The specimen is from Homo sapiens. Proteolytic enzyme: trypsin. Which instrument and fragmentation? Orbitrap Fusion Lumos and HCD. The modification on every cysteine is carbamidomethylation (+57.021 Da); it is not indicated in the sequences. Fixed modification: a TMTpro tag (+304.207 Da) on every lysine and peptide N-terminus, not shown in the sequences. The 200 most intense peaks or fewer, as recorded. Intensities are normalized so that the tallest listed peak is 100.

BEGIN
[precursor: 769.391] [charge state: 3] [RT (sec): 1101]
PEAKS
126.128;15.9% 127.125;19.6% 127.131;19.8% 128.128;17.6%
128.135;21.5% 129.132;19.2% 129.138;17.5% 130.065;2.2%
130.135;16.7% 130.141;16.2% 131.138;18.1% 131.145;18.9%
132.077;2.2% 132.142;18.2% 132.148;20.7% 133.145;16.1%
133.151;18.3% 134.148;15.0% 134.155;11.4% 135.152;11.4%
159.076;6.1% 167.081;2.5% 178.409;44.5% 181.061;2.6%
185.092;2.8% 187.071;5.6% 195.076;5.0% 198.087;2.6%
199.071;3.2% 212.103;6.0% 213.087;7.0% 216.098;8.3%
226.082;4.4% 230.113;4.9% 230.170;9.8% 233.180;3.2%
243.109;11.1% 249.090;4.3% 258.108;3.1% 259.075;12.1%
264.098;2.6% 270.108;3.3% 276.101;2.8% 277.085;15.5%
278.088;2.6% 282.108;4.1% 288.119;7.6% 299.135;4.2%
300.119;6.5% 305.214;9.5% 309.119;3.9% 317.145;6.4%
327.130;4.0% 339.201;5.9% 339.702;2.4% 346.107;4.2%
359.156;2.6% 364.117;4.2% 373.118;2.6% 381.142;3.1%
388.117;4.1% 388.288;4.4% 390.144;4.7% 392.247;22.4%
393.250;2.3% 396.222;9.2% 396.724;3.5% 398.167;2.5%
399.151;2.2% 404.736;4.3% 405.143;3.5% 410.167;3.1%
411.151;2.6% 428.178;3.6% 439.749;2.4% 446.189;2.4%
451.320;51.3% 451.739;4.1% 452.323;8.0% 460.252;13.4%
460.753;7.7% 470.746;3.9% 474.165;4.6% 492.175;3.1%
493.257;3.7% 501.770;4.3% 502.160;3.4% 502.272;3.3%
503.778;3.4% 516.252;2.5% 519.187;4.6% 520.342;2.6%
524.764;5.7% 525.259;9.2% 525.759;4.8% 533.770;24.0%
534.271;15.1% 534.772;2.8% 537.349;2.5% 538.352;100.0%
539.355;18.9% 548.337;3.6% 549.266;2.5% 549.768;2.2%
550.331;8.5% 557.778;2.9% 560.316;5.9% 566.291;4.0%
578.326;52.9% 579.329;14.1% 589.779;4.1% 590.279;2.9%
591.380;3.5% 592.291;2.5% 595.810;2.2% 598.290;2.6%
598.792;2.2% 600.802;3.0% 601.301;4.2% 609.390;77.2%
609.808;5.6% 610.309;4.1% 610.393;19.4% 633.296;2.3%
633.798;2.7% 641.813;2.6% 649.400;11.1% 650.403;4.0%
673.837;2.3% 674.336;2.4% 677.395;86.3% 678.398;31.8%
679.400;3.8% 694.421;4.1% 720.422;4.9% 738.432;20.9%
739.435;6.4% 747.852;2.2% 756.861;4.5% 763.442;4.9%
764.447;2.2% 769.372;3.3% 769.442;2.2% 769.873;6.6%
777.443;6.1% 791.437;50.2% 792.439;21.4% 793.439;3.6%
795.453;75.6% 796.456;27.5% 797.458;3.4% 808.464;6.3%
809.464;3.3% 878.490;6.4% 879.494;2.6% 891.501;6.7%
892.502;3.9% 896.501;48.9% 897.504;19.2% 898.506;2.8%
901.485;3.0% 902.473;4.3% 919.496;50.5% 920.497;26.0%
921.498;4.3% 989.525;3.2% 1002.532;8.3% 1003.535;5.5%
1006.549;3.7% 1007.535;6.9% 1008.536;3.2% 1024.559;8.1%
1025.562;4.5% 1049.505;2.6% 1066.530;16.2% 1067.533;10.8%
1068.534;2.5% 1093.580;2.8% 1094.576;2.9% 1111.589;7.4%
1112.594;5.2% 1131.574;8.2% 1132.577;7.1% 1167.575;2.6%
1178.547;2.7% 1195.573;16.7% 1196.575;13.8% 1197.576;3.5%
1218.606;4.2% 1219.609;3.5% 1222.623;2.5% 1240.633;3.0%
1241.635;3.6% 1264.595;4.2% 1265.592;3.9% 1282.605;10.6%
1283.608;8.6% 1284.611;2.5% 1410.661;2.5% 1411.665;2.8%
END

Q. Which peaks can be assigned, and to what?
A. 451.320 y1 +K | 538.352 y2 +S | 609.390 y3 +A | 738.432 y4 +E | 795.453 y5 +G | 896.501 y6 +T | 1024.559 y7 +Q | 1111.589 y8 +S | 1240.633 y9 +E | 392.247 b1 +S | 578.326 b2 +W | 677.395 b3 +V | 791.437 b4 +N | 919.496 b5 +Q | 1066.530 b6 +M[+15.9949] | 1195.573 b7 +E | 1282.605 b8 +S | 1410.661 b9 +Q | 520.342 y2-18 | 591.380 y3-18 | 720.422 y4-18 | 777.443 y5-18 | 878.490 y6-18 | 439.749 y6-18^2 | 1006.549 y7-18 | 1007.535 y7-17 | 503.778 y7-18^2 | 1093.580 y8-18 | 1222.623 y9-18 | 560.316 b2-18 | 901.485 b5-18 | 902.473 b5-17 | 1002.532 b6-64 | 1049.505 b6-17 | 1131.574 b7-64 | 1178.547 b7-17 | 1218.606 b8-64 | 1264.595 b8-18 | 550.331 a2 | 649.400 a3 | 763.442 a4 | 891.501 a5 | 1167.575 a7 | 159.076 int(TG) | 187.071 int(GE) | 198.087 int(SQ-18) | 212.103 int(QT-18) | 216.098 int(SQ) | 230.113 int(QT) | 243.109 int(NQ) | 249.090 int(M[+15.9949]E-28) | 258.108 int(GEA) | 259.075 int(M[+15.9949]E-18) | 270.108 int(TGE-18) | 276.101 int(QM[+15.9949]) | 277.085 int(M[+15.9949]E) | 288.119 int(TGE) | 299.135 int(SQT-18) | 317.145 int(SQT) | 346.107 int(M[+15.9949]ES-18) | 359.156 int(TGEA) | 364.117 int(M[+15.9949]ES) | 390.144 int(NQM[+15.9949]) | 405.143 int(QM[+15.9949]E) | 446.189 int(ESQT) | 492.175 int(QM[+15.9949]ES) | 519.187 int(NQM[+15.9949]E) | 305.214 cleaved tag | 126.128 reporter | 127.125 reporter | 127.131 reporter | 128.128 reporter | 128.135 reporter | 129.132 reporter | 129.138 reporter | 130.135 reporter | 130.141 reporter | 131.138 reporter | 131.145 reporter | 132.142 reporter | 132.148 reporter | 133.145 reporter | 133.151 reporter | 134.148 reporter | 134.155 reporter | 135.152 reporter | 278.088 int(M[+15.9949]E)+i | 393.250 b1+i | 452.323 y1+i | 539.355 y2+i | 579.329 b2+i | 610.393 y3+i | 650.403 a3+i | 678.398 b3+i | 679.400 b3+2i | 739.435 y4+i | 764.447 a4+i | 792.439 b4+i | 793.439 b4+2i | 796.456 y5+i | 797.458 y5+2i | 879.494 y6-18+i | 892.502 a5+i | 897.504 y6+i | 898.506 y6+2i | 920.497 b5+i | 921.498 b5+2i | 1003.535 b6-64+i | 1008.536 y7-17+i | 1025.562 y7+i | 1067.533 b6+i | 1068.534 b6+2i | 1094.576 y8-18+i | 1112.594 y8+i | 1132.577 b7-64+i | 1196.575 b7+i | 1197.576 b7+2i | 1219.609 b8-64+i | 1241.635 y9+i | 1265.592 b8-18+i | 1283.608 b8+i | 1284.611 b8+2i | 1411.665 b9+i

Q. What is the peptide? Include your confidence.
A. SWVNQM[+15.9949]ESQTGEASK
Reliability: 0.99

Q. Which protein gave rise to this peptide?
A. Ras GTPase-activating-like protein IQGAP1 (IQGAP1, P46940), residues 1097 to 1111.

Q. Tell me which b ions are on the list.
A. b1, b2, b3, b4, b5, b6, b7, b8 and b9.